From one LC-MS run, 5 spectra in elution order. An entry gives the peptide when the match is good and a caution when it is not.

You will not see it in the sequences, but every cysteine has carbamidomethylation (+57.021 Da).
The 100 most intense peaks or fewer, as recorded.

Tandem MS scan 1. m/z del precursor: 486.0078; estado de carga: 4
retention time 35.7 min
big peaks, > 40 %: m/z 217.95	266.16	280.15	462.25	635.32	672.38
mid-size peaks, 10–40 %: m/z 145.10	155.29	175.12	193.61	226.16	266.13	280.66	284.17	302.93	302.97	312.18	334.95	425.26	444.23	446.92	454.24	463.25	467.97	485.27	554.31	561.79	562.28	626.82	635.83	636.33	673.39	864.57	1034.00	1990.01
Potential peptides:
#1 FRASPLFSQHTAADKHK 0.90
Identified fragments:
- int. QH, 266.13
- b5^2, 280.15
- b5^2 13C, 280.66
- y2, 284.17
- y8^2, 454.24
- b4, 462.25
- b4 13C, 463.25
- y10^2, 561.79
- y11^2, 635.32
- y11^2 13C, 635.83
- y11^2 13C2, 636.33
- b6, 672.38
- b6 13C, 673.39

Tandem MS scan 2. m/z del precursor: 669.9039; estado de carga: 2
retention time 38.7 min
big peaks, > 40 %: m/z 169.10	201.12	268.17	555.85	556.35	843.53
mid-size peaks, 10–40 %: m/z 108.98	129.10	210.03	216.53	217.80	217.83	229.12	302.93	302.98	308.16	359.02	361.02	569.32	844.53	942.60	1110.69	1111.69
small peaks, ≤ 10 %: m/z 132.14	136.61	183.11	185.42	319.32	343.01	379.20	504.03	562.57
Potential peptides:
#1 EVPAVPETLKKK 0.90
Identified fragments:
- y1-H2O, 129.10
- int. PA, 169.10
- a2, 201.12
- b2, 229.12
- int. VPA, 268.17
- b3-H2O, 308.16
- b4-H2O, 379.20
- y10^2, 555.85
- y10^2 13C, 556.35
- y7, 843.53
- y7 13C, 844.53
- y8, 942.60
- y10, 1110.69
- y10 13C, 1111.69

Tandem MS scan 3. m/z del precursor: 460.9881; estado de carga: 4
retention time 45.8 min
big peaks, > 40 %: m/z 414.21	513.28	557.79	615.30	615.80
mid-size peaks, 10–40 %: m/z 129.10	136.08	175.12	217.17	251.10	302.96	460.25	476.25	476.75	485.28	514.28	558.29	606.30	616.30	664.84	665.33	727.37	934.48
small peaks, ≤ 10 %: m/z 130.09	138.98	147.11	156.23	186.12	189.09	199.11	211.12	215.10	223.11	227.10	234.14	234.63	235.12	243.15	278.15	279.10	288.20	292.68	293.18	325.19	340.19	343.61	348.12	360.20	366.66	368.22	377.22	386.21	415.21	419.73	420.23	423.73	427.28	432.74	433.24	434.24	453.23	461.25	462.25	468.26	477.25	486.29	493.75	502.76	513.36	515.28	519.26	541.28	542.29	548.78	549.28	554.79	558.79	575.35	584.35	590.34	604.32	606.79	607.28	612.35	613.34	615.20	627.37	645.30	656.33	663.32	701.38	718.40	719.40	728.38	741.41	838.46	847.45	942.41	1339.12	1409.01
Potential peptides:
#1 ARGEVVDYSEQYRIR 0.99
Identified fragments:
- immonium Y, 136.08
- y1, 175.12
- b2-NH3, 211.12
- int. VD, 215.10
- int. YS-CO, 223.11
- int. YS, 251.10
- int. DY, 279.10
- y2, 288.20
- y5^2, 368.22
- b4, 414.21
- b4 13C, 415.21
- y6-H2O^2, 423.73
- y3-NH3, 427.28
- y6^2, 432.74
- y6^2 13C, 433.24
- y7^2, 476.25
- y7^2 13C, 476.75
- y7^2 13C2, 477.25
- a5, 485.28
- a5 13C, 486.29
- b5, 513.28
- y8-H2O^2, 548.78
- y8-NH3^2, 549.28
- y8^2, 557.79
- y8^2 13C, 558.29
- y8^2 13C2, 558.79
- a6, 584.35
- y4-NH3, 590.34
- y9-H2O^2, 606.30
- y9-H2O^2 13C, 606.79
- b6, 612.35
- y9^2, 615.30
- y9^2 13C, 615.80
- y9^2 13C2, 616.30
- y10-NH3^2, 656.33
- y10^2, 664.84
- y5-NH3, 718.40
- y5-NH3 13C, 719.40
- b7, 727.37
- b7 13C, 728.38
- y6-NH3, 847.45
- y7-NH3, 934.48
Further peaks fit a co-eluting peptide: HPELADKNVPNLHVMK [z=4] - y1 147.11, b2 235.12, y2 278.15, y4 514.28, b6 663.32, y6 741.41, y7 838.46

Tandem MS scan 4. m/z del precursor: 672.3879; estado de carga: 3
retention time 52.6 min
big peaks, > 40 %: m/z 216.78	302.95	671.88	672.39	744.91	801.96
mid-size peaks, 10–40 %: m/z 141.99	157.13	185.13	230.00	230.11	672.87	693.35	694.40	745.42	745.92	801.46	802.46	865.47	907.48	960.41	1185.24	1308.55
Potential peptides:
#1 LATQLTGPVMPVRNVYKK 0.60
Identified fragments:
- a2, 157.13
- b2, 185.13
- parent^3, 672.39
- y12^2, 694.40
- y13^2, 744.91
- y14^2, 801.46
- y14^2 13C, 801.96
- y14^2 13C2, 802.46

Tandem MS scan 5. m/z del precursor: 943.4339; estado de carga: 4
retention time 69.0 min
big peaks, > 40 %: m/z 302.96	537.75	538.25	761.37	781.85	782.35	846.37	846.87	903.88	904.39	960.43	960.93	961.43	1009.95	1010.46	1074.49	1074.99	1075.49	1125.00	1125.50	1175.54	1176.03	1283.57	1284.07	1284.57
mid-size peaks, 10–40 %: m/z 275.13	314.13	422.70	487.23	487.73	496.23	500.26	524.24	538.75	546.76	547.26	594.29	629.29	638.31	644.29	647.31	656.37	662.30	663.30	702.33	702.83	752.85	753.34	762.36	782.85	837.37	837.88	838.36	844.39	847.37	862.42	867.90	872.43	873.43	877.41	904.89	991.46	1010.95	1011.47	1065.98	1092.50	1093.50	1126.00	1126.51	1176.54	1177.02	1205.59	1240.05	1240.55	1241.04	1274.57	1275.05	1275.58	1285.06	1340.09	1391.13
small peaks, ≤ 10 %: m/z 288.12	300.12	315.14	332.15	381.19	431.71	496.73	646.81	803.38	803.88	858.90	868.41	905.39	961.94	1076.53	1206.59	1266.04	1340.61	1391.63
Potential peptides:
#1 HHNSSVVTETISETTEVLDEPFEDSDSERPMPR 0.99
Identified fragments:
- b2, 275.13
- int. TET-H2O, 314.13
- int. TET-H2O 13C, 315.14
- int. TET, 332.15
- b7^2, 381.19
- b8-H2O^2, 422.70
- b8^2, 431.71
- b9-H2O^2, 487.23
- b9-H2O^2 13C, 487.73
- b9^2, 496.23
- b9^2 13C, 496.73
- y4, 500.26
- y9^2, 537.75
- y9^2 13C, 538.25
- y9^2 13C2, 538.75
- b10^2, 546.76
- b10^2 13C, 547.26
- b11-H2O^2, 594.29
- b6-H2O, 644.29
- b12^2, 646.81
- b12^2 13C, 647.31
- y5, 656.37
- b6, 662.30
- b6 13C, 663.30
- b13-H2O^2, 702.33
- b13-NH3^2, 702.83
- b14-H2O^2, 752.85
- b14-NH3^2, 753.34
- b7, 761.37
- y13^2, 781.85
- y13^2 13C, 782.35
- y13^2 13C2, 782.85
- b15-H2O^2, 803.38
- b15-H2O^2 13C, 803.88
- y14-H2O^2, 837.37
- y14-H2O^2 13C, 837.88
- y14^2, 846.37
- y14^2 13C, 846.87
- y14^2 13C2, 847.37
- b8, 862.42
- b16-H2O^2, 867.90
- b16-H2O^2 13C, 868.41
- y7, 872.43
- y7 13C, 873.43
- y15^2, 903.88
- y15^2 13C, 904.39
- y15^2 13C2, 904.89
- y15^2 13C3, 905.39
- y16^2, 960.43
- y16^2 13C, 960.93
- y16^2 13C2, 961.43
- b9, 991.46
- y17^2, 1009.95
- y17^2 13C, 1010.46
- y17^2 13C2, 1010.95
- y18-NH3^2, 1065.98
- y9, 1074.49
- y9 13C, 1075.49
- b10, 1092.50
- y19^2, 1125.00
- y19^2 13C, 1125.50
- y19^2 13C2, 1126.00
- y19^2 13C3, 1126.51
- y20^2, 1175.54
- b11, 1205.59
- b11 13C, 1206.59
- y21^2, 1240.05
- y21^2 13C, 1240.55
- y21^2 13C2, 1241.04
- y22-H2O^2, 1274.57
- y22-NH3^2, 1275.05
- b12-NH3, 1275.58
- y22^2, 1283.57
- y22^2 13C, 1284.07
- y22^2 13C2, 1284.57
- y22^2 13C3, 1285.06
- y23^2, 1340.09
- b24-NH3^2, 1340.61

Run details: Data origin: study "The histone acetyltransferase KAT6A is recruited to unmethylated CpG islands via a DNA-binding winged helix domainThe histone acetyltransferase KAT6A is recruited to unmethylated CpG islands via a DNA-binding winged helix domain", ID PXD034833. organism=Homo sapiens. Sample conditions: strain: HEK293; material: cells; extract: FLAG immunoprecipitation. The protein sample was treated with trypsin for digestion. Spectra were recorded on Q Exactive HF using HCD fragmentation.